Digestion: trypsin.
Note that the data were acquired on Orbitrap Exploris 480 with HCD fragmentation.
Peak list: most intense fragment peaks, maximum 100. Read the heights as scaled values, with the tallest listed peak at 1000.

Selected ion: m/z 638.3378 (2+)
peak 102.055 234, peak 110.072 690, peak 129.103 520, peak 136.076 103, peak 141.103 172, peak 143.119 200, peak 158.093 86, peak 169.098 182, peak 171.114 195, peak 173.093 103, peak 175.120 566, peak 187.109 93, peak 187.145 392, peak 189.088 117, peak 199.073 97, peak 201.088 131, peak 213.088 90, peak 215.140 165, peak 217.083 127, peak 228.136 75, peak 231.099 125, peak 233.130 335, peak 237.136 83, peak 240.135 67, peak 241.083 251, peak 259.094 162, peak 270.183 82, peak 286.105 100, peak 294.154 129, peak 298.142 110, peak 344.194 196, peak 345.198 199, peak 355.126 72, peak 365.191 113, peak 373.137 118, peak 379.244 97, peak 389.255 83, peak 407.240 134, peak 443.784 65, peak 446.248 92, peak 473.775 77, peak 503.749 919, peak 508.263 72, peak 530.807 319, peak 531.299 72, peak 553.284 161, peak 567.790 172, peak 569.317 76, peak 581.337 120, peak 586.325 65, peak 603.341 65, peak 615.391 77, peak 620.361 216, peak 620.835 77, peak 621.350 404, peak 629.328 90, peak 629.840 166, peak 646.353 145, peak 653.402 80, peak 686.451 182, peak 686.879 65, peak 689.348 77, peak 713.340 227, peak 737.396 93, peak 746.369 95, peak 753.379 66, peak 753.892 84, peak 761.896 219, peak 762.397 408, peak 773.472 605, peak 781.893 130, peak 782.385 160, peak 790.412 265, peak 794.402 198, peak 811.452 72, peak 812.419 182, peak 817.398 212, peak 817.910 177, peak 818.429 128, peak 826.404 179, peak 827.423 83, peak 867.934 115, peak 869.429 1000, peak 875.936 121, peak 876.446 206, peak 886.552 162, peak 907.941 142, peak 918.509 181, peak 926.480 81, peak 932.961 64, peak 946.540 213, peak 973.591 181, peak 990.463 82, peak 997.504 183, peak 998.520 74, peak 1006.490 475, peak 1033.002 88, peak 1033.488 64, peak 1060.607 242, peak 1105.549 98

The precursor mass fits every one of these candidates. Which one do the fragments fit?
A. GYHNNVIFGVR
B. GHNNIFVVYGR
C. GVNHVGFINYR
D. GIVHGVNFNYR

It's D: GIVHGVNFNYR. Per candidate, the matched b and y ions number 2 for A, 2 for B, 1 for C and 9 for D.

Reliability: near certain
Peak identities: 110.072 -> imm(H) | 136.076 -> imm(Y) | 143.119 -> a2 | 158.093 -> y1-NH3 | 171.114 -> b2 | 175.120 -> y1 | 270.183 -> b3 | 379.244 -> a4 | 407.240 -> b4 | 503.749 -> y8 2+ | 553.284 -> y9 2+ | 629.328 -> prec-H2O 2+ | 713.340 -> y5 | 869.429 -> y7 | 1006.490 -> y8